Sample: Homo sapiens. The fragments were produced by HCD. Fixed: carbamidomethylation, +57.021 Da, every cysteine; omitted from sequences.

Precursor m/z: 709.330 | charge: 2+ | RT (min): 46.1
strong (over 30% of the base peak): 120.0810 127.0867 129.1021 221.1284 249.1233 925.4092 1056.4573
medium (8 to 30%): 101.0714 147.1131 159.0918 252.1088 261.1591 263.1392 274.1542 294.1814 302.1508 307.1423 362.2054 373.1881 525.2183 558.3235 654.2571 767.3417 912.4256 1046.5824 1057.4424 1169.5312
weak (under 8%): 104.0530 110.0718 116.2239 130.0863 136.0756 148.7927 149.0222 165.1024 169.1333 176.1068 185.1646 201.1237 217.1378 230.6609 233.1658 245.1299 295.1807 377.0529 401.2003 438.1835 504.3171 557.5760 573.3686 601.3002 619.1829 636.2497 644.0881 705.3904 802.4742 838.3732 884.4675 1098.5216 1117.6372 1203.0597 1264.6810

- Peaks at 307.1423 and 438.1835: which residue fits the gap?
  Subtraction gives 131.0412, which matches the residue mass of methionine (M) (131.0405).

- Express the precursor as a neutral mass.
  It is 1416.645 Da, since (m/z − 1.00728) × 2 gives that value.

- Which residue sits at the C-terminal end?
  Lysine, symbol K.

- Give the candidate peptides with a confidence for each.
  * TFLMSALESMCK, probability 0.99

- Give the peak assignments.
  immonium M at 104.0530, immonium F at 120.0810, y1-H2O at 129.1021, y1-NH3 at 130.0863, y1 at 147.1131, int(LM-CO) at 217.1378, a2 at 221.1284, int(FL-CO) at 233.1658, int(LM) at 245.1299, b2 at 249.1233, int(FL) at 261.1591, y2 at 307.1423, b3 at 362.2054, int(SALE) at 401.2003, y3 at 438.1835, y4 at 525.2183, y5-H2O at 636.2497, y5 at 654.2571, y6 at 767.3417, y7 at 838.3732, y8 at 925.4092, y9 at 1056.4573, y10 at 1169.5312

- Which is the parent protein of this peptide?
  General transcription factor II-I (GTF2I, P78347), residues 24 to 35.